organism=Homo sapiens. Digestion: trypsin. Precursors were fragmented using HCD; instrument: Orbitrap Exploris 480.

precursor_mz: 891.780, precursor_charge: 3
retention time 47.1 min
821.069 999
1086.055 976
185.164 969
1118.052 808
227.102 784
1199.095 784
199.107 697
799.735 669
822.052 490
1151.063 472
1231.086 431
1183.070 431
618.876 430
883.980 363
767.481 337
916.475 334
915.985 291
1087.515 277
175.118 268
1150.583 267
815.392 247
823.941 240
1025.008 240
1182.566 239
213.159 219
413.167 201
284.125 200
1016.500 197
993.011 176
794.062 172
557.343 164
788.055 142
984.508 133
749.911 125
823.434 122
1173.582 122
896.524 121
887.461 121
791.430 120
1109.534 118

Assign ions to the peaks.
y1+ +R: 175.12
y5+: 557.34
y7+ +PL: 767.48
y8+ +E: 896.52
y11++ +ALR: 618.88
y13++ +M(+15.99)D: 749.91
y14++ +F: 823.43
y15++ +Q: 887.46
y16++ +G: 915.99
y17++ +W(+31.99): 1025.01
y19++ +GE: 1118.05
y20++ +E: 1182.57
y21++ +P: 1231.09
y21+++: 821.07
b2+ +IV: 213.16
y16-CH4SO++: 883.98
y17-CH4SO++: 993.01
y17-NH3++: 1016.50
y19-CH4SO++: 1086.06
y19-NH3++: 1109.53
y20-H2O++: 1173.58
y21-CH4SO++: 1199.10
a2+: 185.16
internal PEG: 284.13
internal PEGE: 413.17
y14++ 13C: 823.94
y20++ 13C: 1183.07

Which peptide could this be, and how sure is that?
* IVPEGEW(+31.99)GQFM(+15.99)DALREPLPATLR	strong